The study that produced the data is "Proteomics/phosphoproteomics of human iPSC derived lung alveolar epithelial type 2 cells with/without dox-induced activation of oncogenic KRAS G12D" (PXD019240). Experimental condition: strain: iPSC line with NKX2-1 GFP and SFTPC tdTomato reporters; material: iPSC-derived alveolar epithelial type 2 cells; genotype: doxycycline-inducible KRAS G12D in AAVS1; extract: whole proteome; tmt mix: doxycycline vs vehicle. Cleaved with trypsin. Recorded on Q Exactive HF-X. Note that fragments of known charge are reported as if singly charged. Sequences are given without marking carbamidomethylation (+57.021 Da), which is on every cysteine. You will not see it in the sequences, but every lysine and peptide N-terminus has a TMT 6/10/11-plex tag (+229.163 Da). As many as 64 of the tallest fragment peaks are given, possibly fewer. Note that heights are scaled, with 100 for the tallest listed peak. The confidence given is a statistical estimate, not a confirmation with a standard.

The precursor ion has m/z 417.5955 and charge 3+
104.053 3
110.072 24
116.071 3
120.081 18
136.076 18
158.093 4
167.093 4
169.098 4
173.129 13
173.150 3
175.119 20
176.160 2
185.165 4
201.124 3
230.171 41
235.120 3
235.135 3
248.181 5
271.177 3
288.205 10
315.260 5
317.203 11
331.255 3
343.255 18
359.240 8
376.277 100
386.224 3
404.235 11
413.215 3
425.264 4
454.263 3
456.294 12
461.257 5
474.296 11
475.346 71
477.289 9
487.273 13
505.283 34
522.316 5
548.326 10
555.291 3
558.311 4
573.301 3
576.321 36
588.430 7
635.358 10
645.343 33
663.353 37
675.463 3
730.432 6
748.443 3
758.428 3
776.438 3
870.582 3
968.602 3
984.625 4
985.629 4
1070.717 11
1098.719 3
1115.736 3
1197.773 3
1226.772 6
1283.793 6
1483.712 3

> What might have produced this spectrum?
1) SSTASLVK, almost certain, 99%

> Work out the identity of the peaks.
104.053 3 ?
110.072 24 ?
116.071 3 ?
120.081 18 ?
136.076 18 ?
158.093 4 ?
167.093 4 ?
169.098 4 ?
173.129 13 int SL-CO
173.150 3 ?
175.119 20 ?
176.160 2 ?
185.165 4 ?
201.124 3 int SL
230.171 41 intact tag
235.120 3 ?
235.135 3 ?
248.181 5 ?
271.177 3 ?
288.205 10 ?
315.260 5 ?
317.203 11 b1
331.255 3 ?
343.255 18 ?
359.240 8 ?
376.277 100 y1
386.224 3 b2-H2O
404.235 11 b2
413.215 3 ?
425.264 4 ?
454.263 3 ?
456.294 12 ?
461.257 5 ?
474.296 11 ?
475.346 71 y2
477.289 9 a3
487.273 13 b3-H2O
505.283 34 b3
522.316 5 ?
548.326 10 a4
555.291 3 ?
558.311 4 b4-H2O
573.301 3 ?
576.321 36 b4
588.430 7 y3
635.358 10 a5
645.343 33 b5-H2O
663.353 37 b5
675.463 3 y4
730.432 6 ?
748.443 3 a6
758.428 3 b6-H2O
776.438 3 b6
870.582 3 ?
968.602 3 ?
984.625 4 ?
985.629 4 ?
1070.717 11 ?
1098.719 3 ?
1115.736 3 ?
1197.773 3 ?
1226.772 6 ?
1283.793 6 ?
1483.712 3 ?

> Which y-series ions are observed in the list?
y1, y2, y3 and y4.

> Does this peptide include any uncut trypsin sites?
None.

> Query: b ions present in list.
b1, b2, b3, b4, b5 and b6.